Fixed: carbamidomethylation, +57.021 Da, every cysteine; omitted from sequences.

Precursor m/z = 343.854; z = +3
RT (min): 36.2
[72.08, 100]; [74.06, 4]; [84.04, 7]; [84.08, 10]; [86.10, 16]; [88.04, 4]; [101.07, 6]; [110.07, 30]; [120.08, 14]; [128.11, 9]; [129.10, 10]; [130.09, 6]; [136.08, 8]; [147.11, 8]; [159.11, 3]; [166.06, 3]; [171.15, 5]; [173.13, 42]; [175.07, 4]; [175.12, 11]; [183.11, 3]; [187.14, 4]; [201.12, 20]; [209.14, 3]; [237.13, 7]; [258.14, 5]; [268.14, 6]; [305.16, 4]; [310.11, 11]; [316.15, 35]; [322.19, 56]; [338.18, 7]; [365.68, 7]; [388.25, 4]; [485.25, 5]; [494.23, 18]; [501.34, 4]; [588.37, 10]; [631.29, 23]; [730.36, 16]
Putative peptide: VTVVHGDFR [99%]
Chemical formula: C46H72N14O13
Theoretical neutral mass: 1028.5403 Da
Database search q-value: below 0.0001
Measured neutral mass: 1028.540 Da
Fragment annotation:
[72.08, 100] <immonium V>; [74.06, 4] <immonium T>; [84.04, 7] <unknown>; [84.08, 10] <unknown>; [86.10, 16] <unknown>; [88.04, 4] <immonium D>; [101.07, 6] <unknown>; [110.07, 30] <immonium H>; [120.08, 14] <immonium F>; [128.11, 9] <unknown>; [129.10, 10] <unknown>; [130.09, 6] <unknown>; [136.08, 8] <unknown>; [147.11, 8] <unknown>; [159.11, 3] <unknown>; [166.06, 3] <unknown>; [171.15, 5] <unknown>; [173.13, 42] <a2>; [175.07, 4] <unknown>; [175.12, 11] <y1>; [183.11, 3] <b2-H2O>; [187.14, 4] <unknown>; [201.12, 20] <b2>; [209.14, 3] <int. VH-CO>; [237.13, 7] <int. VH>; [258.14, 5] <unknown>; [268.14, 6] <unknown>; [305.16, 4] <y2-NH3>; [310.11, 11] <int. HGD>; [316.15, 35] <y5++>; [322.19, 56] <y2>; [338.18, 7] <p-NH3+++>; [365.68, 7] <y6++>; [388.25, 4] <unknown>; [485.25, 5] <unknown>; [494.23, 18] <y4>; [501.34, 4] <unknown>; [588.37, 10] <unknown>; [631.29, 23] <y5>; [730.36, 16] <y6>

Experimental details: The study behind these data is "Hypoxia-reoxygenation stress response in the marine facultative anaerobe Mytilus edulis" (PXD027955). The analysed material came from Mytilus edulis. The sample: material: digestive gland mitochondria; extract: phosphoprotein enrichment; treatment: normoxic control. Proteins were digested with trypsin. Which instrument? Q Exactive.